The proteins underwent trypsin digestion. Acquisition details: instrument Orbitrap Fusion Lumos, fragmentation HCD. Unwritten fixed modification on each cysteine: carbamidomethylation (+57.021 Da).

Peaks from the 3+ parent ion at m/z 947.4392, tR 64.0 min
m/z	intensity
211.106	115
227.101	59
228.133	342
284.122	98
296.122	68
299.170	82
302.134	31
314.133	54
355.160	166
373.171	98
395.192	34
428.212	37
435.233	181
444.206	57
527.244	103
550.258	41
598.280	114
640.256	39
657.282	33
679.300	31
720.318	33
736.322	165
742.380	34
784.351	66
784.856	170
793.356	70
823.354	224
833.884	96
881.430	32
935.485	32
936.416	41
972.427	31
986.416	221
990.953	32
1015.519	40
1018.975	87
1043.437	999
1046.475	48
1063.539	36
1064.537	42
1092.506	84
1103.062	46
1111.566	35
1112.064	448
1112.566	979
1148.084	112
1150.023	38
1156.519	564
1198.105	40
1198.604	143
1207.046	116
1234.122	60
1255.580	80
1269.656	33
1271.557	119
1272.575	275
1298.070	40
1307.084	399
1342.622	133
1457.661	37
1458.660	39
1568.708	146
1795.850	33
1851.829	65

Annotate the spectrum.
b2-NH3+ = 211.106, int(PE) = 227.101, b2+ = 228.133, int(GPE) = 284.122, int(PES-H2O) = 296.122, b3+ = 299.170, int(PES) = 314.133, b4+ = 428.212, y3+ = 435.233, y4+ = 550.258, b6-NH3+ = 640.256, b6+ = 657.282, y5+ = 679.300, y6+ = 736.322, b15-H2O++ = 784.351, y14++ = 784.856, b15++ = 793.356, y7+ = 823.354, b16-H2O++ = 833.884, y8+ = 986.416, y19++ = 1018.975, y9+ = 1043.437, b10+ = 1046.475, y20++ = 1092.506, y21++ = 1150.023, y10+ = 1156.519, y22++ = 1207.046, y11+ = 1255.580, y23++ = 1271.557, b12+ = 1272.575, y24-H2O++ = 1298.070, y24++ = 1307.084, y12+ = 1342.622, y14+ = 1568.708, y17+ = 1851.829

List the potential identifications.
VQAENDFGKGPEPESVIGYSGEDYPR (99%)